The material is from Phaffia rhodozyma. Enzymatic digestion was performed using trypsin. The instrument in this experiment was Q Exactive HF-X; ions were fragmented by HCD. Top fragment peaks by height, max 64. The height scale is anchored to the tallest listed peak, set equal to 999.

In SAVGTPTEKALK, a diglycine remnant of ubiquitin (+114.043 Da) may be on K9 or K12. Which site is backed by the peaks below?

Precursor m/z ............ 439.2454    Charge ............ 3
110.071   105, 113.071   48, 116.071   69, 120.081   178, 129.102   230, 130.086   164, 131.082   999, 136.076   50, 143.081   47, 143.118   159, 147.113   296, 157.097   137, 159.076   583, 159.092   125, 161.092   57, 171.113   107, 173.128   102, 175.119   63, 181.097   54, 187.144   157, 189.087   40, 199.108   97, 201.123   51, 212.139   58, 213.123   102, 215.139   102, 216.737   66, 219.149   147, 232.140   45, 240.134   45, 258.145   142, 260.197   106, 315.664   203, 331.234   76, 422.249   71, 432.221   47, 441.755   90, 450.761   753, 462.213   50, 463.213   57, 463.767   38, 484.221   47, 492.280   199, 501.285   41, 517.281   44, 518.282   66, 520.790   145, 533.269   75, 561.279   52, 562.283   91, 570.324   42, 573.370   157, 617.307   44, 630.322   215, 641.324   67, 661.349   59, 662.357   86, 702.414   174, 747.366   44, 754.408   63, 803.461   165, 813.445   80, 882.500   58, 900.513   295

K9 is the modified position, so the peptide reads SAVGTPTEK(+114.04)ALK. The fragment evidence, y1 at 147.113, y2 at 260.197 and y3 at 331.234, agrees with K9 but not with K12.

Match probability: 99%
Annotation:
mz,ion
131.082,a2
450.761,y7²⁺
159.076,b2
147.113,y1
900.513,y7
129.102,y1-H2O
492.280,y8-H2O²⁺
702.414,y5
803.461,y6
130.086,y1-NH3
143.118,int(AV-CO)
573.370,y4
520.790,y9-H2O²⁺
258.145,b3
157.097,int(VG)
171.113,int(AV)
260.197,y2
199.108,int(TP)
441.755,y7-H2O²⁺
331.234,y3
641.324,int(PTEK(+114.04)A)
754.408,int(PTEK(+114.04)AL)
882.500,y7-H2O
181.097,int(TP-H2O)
240.134,b3-H2O
570.324,y10-H2O²⁺
501.285,y8²⁺